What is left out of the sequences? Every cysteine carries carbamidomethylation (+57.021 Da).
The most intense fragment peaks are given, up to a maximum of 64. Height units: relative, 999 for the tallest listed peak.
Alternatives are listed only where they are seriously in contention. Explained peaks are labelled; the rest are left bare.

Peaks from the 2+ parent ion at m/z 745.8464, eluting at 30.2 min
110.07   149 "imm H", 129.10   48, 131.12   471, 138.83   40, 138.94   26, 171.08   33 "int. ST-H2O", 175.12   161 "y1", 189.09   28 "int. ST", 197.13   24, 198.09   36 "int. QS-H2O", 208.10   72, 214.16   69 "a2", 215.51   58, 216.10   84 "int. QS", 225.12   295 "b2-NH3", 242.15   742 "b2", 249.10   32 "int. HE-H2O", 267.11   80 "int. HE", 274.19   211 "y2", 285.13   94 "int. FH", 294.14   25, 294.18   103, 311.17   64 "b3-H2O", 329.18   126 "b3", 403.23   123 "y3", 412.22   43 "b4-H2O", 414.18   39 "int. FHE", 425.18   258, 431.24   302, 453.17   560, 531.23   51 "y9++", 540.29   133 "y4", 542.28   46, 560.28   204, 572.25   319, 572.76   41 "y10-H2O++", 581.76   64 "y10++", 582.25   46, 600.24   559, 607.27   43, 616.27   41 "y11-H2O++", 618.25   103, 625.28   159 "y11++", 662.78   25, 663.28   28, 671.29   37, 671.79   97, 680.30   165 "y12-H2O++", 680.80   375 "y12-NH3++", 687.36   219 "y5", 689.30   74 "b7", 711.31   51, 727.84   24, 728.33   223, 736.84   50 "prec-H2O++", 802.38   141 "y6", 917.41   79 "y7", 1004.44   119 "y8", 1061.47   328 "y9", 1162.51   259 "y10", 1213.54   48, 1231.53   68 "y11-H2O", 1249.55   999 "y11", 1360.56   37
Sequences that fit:
* IQSTGSDDFHEVR (confidence 0.99)
Formula: C62H95N19O24; Calculated mass: 1489.6797 Da; Precursor error: -1.0 ppm; Cleavages seen: 11 of 12; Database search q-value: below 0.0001; Protein: Mannuronan C-5-epimerase 4 (MEP4, D8LC73); Residues: 521-533; Neutral mass: 1489.678 Da

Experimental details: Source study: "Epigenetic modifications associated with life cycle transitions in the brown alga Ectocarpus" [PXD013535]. Species: Ectocarpus siliculosus. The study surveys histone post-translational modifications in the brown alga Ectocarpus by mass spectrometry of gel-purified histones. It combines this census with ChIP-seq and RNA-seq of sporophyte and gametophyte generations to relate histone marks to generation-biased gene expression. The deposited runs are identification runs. Experimental condition: strain: Ec32; material: histones from isolated nuclei; extract: acid-extracted histones, SDS-PAGE gel band, protease digest. The peptides result from digestion with trypsin. MS/MS on Q Exactive HF-X, fragmentation by HCD.